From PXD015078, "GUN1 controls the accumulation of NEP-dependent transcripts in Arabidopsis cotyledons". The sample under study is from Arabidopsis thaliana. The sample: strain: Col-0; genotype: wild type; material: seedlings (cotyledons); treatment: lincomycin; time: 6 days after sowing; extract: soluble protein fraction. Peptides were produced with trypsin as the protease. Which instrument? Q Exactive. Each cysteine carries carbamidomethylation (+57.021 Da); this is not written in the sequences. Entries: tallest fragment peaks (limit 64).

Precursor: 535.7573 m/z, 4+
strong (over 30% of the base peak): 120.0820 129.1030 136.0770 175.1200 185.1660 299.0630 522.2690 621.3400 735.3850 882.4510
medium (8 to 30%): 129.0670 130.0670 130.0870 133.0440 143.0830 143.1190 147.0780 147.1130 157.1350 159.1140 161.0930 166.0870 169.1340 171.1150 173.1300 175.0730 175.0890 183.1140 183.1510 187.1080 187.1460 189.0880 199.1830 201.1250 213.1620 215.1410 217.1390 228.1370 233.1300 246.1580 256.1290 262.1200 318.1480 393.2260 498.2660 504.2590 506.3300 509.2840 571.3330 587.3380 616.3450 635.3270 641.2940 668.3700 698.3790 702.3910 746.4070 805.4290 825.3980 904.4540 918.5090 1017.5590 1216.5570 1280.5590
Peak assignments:
  129.1030 y1-H2O
  130.0870 y1-NH3
  147.0780 a2
  147.1130 y1
  175.0730 b2
  256.1290 b3-H2O
  1280.5590 y10
Top candidate: SSVLMDVKPWDDETDM(+15.99)KK, 50%; alternatively SSVLM(+15.99)DVKPWDDETDMKK, 10%; alternatively none of these, 40%
The fragments leave the site open.
Observed mass: 2139.000 Da